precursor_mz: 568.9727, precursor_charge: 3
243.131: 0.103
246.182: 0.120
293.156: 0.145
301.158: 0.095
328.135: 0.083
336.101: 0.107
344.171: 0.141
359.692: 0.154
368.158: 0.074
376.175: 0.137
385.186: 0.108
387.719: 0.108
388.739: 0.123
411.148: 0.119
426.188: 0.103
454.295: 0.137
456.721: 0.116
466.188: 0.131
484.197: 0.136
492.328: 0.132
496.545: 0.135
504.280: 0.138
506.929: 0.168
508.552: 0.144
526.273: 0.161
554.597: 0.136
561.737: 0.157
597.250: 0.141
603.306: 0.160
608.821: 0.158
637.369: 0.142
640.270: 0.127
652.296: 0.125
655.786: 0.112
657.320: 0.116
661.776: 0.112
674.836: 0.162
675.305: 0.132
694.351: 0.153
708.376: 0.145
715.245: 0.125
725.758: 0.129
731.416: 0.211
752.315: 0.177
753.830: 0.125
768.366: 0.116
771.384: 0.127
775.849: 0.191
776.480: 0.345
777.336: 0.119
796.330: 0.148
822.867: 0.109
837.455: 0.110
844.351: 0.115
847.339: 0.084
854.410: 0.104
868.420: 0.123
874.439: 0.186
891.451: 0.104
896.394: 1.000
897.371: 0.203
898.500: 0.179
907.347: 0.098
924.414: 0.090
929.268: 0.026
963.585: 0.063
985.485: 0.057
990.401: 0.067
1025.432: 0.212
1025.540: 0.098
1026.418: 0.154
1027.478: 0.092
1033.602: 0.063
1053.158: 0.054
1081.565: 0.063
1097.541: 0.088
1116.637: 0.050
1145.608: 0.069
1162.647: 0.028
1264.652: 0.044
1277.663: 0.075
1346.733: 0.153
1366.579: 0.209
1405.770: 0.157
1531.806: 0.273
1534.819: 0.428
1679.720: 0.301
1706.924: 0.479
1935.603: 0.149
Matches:
1) GIEDKEAWHGKPLPK: tentative, 40%
Measured neutral mass: 1703.896 Da
Peak annotations:
- 1534.82: y13
- 776.48: y7
- 674.84: b12^2
- 1405.77: y12
- 637.37: y11-NH3^2
- 454.30: y4
- 771.38: b14-NH3^2
- 388.74: y7^2
- 1145.61: y10-NH3
- 1033.60: y9
- 1162.65: y10

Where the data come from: The sample was sourced from Mus musculus. Conditions of this sample: material: sperm from caudal epididymis; time: 8 weeks old; multiplexed genotypes: Tmem232 knockout and wild type. Proteins were digested with trypsin. Tandem mass spectra were obtained on timsTOF Pro. The peak lists were processed by MaxQuant, which moves fragments of known charge to their 1+ m/z.